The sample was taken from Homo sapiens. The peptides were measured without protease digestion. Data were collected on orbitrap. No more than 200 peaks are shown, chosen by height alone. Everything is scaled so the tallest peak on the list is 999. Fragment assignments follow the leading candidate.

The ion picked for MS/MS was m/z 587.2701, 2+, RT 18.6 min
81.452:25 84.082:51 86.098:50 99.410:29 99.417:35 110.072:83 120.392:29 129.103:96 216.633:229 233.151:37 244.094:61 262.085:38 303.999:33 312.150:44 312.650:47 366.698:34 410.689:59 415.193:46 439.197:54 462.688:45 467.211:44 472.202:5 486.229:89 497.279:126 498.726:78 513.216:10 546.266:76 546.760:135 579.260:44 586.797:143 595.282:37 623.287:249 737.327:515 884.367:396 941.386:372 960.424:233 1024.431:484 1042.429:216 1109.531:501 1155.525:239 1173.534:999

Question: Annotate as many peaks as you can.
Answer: y_2 +TI (233.15), b_3 +REE (415.19), b_4 +A (486.23), b_5 +H (623.29), b_5^2+ (312.15), b_6 +N (737.33), b_7 +M[Oxidation] (884.37), b_8 +G (941.39), b_9 +T (1042.43), b_8-NH3^2+ (462.69), b_9-H2O (1024.43), b_9-NH3^2+ (513.22), precursor (1173.53), int NM[Oxidation] (262.09), L/I immonium (86.10), H immonium (110.07)

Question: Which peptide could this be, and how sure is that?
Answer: REEAHNM[Oxidation]GTI (0.99)